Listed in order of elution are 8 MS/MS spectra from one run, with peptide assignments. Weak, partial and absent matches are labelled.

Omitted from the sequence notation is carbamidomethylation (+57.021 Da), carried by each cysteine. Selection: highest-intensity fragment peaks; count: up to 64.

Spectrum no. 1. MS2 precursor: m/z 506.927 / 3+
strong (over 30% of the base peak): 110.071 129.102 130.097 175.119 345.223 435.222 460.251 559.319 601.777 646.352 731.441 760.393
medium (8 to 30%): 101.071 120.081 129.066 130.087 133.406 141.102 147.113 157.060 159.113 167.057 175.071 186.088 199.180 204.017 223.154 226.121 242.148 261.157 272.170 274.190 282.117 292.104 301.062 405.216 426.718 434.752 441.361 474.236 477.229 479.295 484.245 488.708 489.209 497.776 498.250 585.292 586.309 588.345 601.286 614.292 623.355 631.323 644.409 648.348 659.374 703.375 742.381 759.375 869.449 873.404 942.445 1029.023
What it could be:
- KLAM[+15.9949]GGGQGGSVDAVR: near certain
Mods: oxidation on M4
Explained intensity: 34%
Order not shown by the fragments: K1-M4, V12-D13
Ions assigned: y1 +R = 175.119; y2 +V = 274.190; y3 +A = 345.223; y5 +VD = 559.319; y6 +S = 646.352; y7 +G = 703.375; y8 +G = 760.393; b4 = 460.251; b7 +GGG = 631.323; b8 +Q = 759.375; y8-H2O = 742.381; b7-NH3 = 614.292; b11-H2O = 942.445; immonium Q = 101.071

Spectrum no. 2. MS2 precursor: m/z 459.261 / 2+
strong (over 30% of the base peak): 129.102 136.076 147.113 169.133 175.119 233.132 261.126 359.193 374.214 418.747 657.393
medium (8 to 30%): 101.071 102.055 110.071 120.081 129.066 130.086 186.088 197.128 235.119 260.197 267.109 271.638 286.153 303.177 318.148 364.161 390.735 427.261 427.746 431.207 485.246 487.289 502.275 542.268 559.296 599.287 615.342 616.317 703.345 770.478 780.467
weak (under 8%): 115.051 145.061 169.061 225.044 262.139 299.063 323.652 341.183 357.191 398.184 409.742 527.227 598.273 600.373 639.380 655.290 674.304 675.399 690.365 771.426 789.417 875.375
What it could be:
- M[+15.9949]LGLKPDK: near certain
Mods: oxidation on M1
Explained intensity: 42%
Order not shown by the fragments: none
Ions assigned: y1 +K = 147.113; y2 +D = 262.139; y3 +P = 359.193; y4 +K = 487.289; y5 +L = 600.373; y6 +G = 657.393; y7 +L = 770.478; b2 +M[+15.9949]L = 261.126; b3 +G = 318.148; y1-H2O = 129.102; y1-NH3 = 130.086; y3-H2O = 341.183; y6-H2O = 639.380; b2-CH4SO = 197.128; a2 = 233.132; p-CH4SO++ = 427.261
Looks chimeric with: YPHEFSGGQAQR (3+), giving y1 = 175.119; y2 = 303.177; y3 = 374.214; b3 = 398.184; y4 = 502.275; b4 = 527.227; y5 = 559.296; y6 = 616.317; y7 = 703.345; b8 = 875.375

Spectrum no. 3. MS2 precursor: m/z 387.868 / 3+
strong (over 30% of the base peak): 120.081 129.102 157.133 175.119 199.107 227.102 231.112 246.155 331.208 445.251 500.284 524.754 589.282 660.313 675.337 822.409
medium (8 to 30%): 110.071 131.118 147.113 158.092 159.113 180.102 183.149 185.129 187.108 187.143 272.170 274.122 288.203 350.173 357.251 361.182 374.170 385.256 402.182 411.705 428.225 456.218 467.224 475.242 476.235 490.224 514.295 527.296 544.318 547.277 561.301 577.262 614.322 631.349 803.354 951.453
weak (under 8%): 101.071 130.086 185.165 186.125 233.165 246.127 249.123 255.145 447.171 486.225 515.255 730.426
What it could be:
- IPEFGKEDAR: near certain
Mods: none
Explained intensity: 33%
Order not shown by the fragments: G5-K6
Ions assigned: y1 +R = 175.119; y2 +A = 246.155; y3 +D = 361.182; y4 +E = 490.224; y6 +GK = 675.337; y7 +F = 822.409; y7++ = 411.705; y8 +E = 951.453; y8++ = 476.235; y9++ +P = 524.754; y9+++ = 350.173; y1-NH3 = 158.092; y8-H2O++ = 467.224; a2 = 183.149; internal PEF = 374.170; immonium F = 120.081

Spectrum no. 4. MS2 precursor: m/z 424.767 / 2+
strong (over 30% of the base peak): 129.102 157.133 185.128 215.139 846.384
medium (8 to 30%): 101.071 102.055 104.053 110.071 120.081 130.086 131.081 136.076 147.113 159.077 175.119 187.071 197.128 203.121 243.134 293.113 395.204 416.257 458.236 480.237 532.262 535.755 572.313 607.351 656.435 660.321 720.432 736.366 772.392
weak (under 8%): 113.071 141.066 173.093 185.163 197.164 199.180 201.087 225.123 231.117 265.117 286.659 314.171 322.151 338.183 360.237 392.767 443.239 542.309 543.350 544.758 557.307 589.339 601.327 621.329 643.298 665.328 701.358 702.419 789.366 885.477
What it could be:
- KIM[+15.9949]LSIK: very likely
Mods: oxidation on M3
Explained intensity: 24%
Order not shown by the fragments: M3-S5
Ions assigned: y1 +K = 147.113; y5 = 607.351; y6 +I = 720.432; b5 = 589.339; b6 +I = 702.419; y1-H2O = 129.102; y1-NH3 = 130.086; y5-CH4SO = 543.350; y6-CH4SO = 656.435; b5-NH3 = 572.313; b5-NH3++ = 286.659; p-CH4SO++ = 392.767; p-NH3++ = 416.257; immonium M = 104.053
Looks chimeric with: ALELGEQHGYR (3+), giving y1 = 175.119; b2 = 185.128; b3 = 314.171; y2 = 338.183; y3 = 395.204; y4 = 532.262; y5 = 660.321; y6 = 789.366; y7 = 846.384

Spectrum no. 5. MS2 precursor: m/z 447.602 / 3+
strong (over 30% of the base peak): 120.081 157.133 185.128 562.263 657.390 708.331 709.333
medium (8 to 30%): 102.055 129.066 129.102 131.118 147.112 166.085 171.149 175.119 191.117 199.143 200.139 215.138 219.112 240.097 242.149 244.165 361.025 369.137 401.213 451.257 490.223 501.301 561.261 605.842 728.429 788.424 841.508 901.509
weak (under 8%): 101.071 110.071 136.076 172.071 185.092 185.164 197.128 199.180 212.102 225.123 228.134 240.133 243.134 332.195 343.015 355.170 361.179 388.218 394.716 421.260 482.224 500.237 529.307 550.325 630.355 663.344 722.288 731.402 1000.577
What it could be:
- IQVVLGTTKPER: near certain
Mods: none
Explained intensity: 17%
Order not shown by the fragments: I1-Q2, P10-E11
Ions assigned: y1 +R = 175.119; y3 +PE = 401.213; y4 +K = 529.307; y5 +T = 630.355; y6 +T = 731.402; y7 +G = 788.424; y7++ = 394.716; y8 +L = 901.509; y8++ = 451.257; y9 +V = 1000.577; y10++ +V = 550.325; b2 +IQ = 242.149; y11-NH3++ = 605.842; b2-NH3 = 225.123; immonium Q = 101.071; immonium E = 102.055
Looks chimeric with: EQEILAGVEKPK (3+), giving y1 = 147.112; y2 = 244.165; b4 = 500.237; y4 = 501.301; y6 = 657.390; y7 = 728.429; y8 = 841.508

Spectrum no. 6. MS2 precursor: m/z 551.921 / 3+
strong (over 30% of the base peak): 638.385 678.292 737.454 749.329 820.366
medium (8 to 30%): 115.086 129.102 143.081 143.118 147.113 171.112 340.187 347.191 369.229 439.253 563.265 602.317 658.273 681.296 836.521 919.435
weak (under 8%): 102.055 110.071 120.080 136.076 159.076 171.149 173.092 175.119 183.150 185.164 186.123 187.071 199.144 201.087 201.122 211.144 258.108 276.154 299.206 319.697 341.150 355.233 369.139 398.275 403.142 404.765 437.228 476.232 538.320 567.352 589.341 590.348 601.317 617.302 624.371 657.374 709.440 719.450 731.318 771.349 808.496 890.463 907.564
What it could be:
- ARGEDELTTPDFM[+15.9949]R: very likely
Mods: oxidation on M13
Explained intensity: 10%
Order not shown by the fragments: A1-D5, P10-M13
Ions assigned: y1 +R = 175.119; y5 = 681.296; y5++ = 341.150; y9++ = 563.265; b6 = 658.273; b7 +L = 771.349; y5-CH4SO = 617.302; b13-H2O++ = 731.318; immonium E = 102.055; immonium F = 120.080
Looks chimeric with: LGKPLEVVAADSEAEK (3+), giving y1 = 147.113; b2 = 171.112; y2 = 276.154; b3 = 299.206; y3 = 347.191; y4 = 476.232; b6 = 638.385; y6 = 678.292; b7 = 737.454; y7 = 749.329; y8 = 820.366; b8 = 836.521; y9 = 919.435

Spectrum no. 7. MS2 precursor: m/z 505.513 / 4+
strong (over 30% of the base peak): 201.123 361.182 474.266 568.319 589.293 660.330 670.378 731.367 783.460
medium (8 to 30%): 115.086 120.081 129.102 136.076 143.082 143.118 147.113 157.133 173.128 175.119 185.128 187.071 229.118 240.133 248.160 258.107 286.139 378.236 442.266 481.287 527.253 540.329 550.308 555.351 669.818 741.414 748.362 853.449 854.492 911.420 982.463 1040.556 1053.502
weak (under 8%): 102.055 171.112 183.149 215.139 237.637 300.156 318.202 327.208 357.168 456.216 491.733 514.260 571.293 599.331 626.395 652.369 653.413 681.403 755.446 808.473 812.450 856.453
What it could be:
- GRPIGSIGDLAAYSFHETK: toss-up
- GRPLGSIGDLAAYSFHETK: toss-up
The sequence fits with Ile and with Leu.
Ions assigned under the best match: y1 +K = 147.113; y2 +T = 248.160; y4 +HE = 514.260; y6 +SF = 748.362; y7 +Y = 911.420; y7++ = 456.216; y8 +A = 982.463; y8++ = 491.733; y9 +A = 1053.502; y9++ = 527.253; y12++ +GDL = 669.818; b5 = 481.287; b6 +S = 568.319; b7 +I = 681.403; b9 +GD = 853.449; y1-H2O = 129.102; b6-H2O = 550.308; a6 = 540.329; a7 = 653.413; internal IGD = 286.139; internal DLA = 300.156; immonium E = 102.055; immonium F = 120.081; immonium Y = 136.076
Looks chimeric with: VEKLEALAADLGER (3+), giving y1 = 175.119; b2 = 229.118; y3 = 361.182; y4 = 474.266; y5 = 589.293; y6 = 660.330; b6 = 670.378; y7 = 731.367; b7 = 783.460; b8 = 854.492; b10 = 1040.556

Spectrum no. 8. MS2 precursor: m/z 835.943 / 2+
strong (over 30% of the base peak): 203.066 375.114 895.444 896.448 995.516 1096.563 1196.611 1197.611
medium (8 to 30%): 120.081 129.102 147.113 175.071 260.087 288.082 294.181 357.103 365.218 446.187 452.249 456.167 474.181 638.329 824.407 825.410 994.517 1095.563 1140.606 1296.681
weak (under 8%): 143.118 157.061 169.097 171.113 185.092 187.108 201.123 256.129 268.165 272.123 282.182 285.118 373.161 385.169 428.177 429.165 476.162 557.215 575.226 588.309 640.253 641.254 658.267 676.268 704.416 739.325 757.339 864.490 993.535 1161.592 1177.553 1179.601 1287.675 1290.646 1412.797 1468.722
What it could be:
- VPALLDTLDGLTEDAK: very likely
Mods: none
Explained intensity: 5%
Order not shown by the fragments: V1-A3, D6-A15
Ions assigned: y1 +K = 147.113; y11 = 1177.553; y12 +L = 1290.646; b3 +VPA = 268.165; y1-H2O = 129.102; y2-NH3 = 201.123
Looks chimeric with: SDGDVTTVAWWSAFK (2+), giving b2 = 203.066; b3 = 260.087; y2 = 294.181; y3 = 365.218; b4 = 375.114; y4 = 452.249; b5 = 474.181; y5 = 638.329; y6 = 824.407; y7 = 895.444; y8 = 994.517; y9 = 1095.563; y10 = 1196.611

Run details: Digestion enzyme: trypsin. The spectra come from Orbitrap Exploris 480, and fragmentation was by HCD.